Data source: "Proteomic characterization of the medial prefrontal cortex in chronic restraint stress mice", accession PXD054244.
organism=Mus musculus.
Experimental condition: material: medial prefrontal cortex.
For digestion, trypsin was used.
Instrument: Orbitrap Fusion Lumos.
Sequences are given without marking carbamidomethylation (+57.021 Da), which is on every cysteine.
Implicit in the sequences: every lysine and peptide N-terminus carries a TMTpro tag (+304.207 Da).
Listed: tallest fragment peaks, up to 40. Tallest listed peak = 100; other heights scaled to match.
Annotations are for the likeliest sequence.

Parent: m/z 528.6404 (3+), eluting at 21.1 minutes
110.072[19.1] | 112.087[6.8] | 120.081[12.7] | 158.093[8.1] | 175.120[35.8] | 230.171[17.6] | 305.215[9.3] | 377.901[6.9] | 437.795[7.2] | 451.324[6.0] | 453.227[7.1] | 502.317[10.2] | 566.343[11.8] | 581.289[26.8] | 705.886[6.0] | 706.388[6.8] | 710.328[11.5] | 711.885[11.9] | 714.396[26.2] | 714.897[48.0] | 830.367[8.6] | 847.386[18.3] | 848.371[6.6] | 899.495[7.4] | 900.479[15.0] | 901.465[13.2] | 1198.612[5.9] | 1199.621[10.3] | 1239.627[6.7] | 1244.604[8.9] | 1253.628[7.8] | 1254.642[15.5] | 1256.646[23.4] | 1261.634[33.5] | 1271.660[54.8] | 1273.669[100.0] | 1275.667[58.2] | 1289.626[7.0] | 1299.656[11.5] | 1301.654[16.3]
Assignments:
175.120  y1 +R
453.227  y3 +MF
581.289  y4 +Q
710.328  y5 +E
847.386  y6 +H
437.795  b2²⁺ +KH
502.317  b3²⁺ +E
566.343  b4²⁺ +Q
158.093  y1-NH3
830.367  y6-NH3
110.072  imm H
112.087  imm R-NH3
120.081  imm F
305.215  cleaved tag
Proposed sequence: KHEQMFR, almost certain, 99%
Modified residues: only the fixed ones | Chemical formula: C58[13C]14H116N16[15N]4O17S | Monoisotopic mass: 1582.8899 Da | Backbone bonds with an ion: 5 of 6 | Protein match: Glutamate receptor ionotropic, NMDA 1 (Grin1, P35438) | Location: 37-43 | Observed mass: 1582.899 Da | Order not shown by the fragments: M5-F6